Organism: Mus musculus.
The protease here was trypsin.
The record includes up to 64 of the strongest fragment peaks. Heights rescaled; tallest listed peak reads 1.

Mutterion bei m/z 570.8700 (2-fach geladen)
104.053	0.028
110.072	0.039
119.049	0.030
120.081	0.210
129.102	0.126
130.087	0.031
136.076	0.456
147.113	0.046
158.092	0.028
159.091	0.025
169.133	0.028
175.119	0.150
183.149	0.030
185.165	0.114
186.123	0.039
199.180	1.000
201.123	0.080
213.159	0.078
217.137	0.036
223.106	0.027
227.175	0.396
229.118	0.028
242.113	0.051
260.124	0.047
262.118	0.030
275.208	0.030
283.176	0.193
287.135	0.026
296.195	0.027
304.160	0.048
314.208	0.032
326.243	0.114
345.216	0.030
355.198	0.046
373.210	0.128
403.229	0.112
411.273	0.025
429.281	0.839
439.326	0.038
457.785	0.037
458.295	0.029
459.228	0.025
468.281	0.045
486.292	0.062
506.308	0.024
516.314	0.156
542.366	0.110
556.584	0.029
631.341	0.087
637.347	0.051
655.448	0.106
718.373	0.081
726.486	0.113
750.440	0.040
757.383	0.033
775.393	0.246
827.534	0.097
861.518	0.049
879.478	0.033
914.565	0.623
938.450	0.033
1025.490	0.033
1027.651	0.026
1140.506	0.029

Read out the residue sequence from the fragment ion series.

The uncharged mass of the precursor at m/z 570.8700 (2+) is 1139.725 Da.

y series, C-terminal end first, starting from the mass of water plus a proton (19.018):
y1 147.113: +128.095 = K
y2 275.208: +128.095 = K
y4 429.281: +154.073 = a mass that would fit G + P
y5 542.366: +113.085 = L/I
y6 655.448: +113.082 = L/I
y7 726.486: +71.038 = A
y8 827.534: +101.048 = T
y9 914.565: +87.031 = S
y10 1027.651: +113.086 = L/I
What remains between the final y ion and the whole peptide (MH+)? 113.08 = L/I

Starting from a proton (1.007), the b series reads from the N-terminus:
b2 227.175: +226.168 = possibly L/I + L/I
b3 314.208: +87.033 = S
b5 486.292: +172.084 = a mass that would fit A + T

That gives LLSTALL(154.073 Da)KK; these steps do not settle the rest. L is written for L/I.

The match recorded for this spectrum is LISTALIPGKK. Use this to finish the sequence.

- PG: calculated 154.074, observed 154.073
Its calculated mass is 1139.728 Da, and the precursor gives 1139.725.

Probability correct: 0.99
Fragment matches: y1 at 147.113, y2 at 275.208, y4 at 429.281, y5 at 542.366, y6 at 655.448, y7 at 726.486, y8 at 827.534, y9 at 914.565, y9^2 at 457.785, y10 at 1027.651, b2 at 227.175, b3 at 314.208, b5 at 486.292, y1-18 at 129.102, y1-17 at 130.087, y4-18 at 411.273, b3-18 at 296.195, b5-18 at 468.281, a2 at 199.180, a5 at 458.295, internal GK at 186.123, internal IS at 201.123, internal STA-18 at 242.113, internal STA at 260.124, internal PGK at 283.176, internal ISTA at 373.210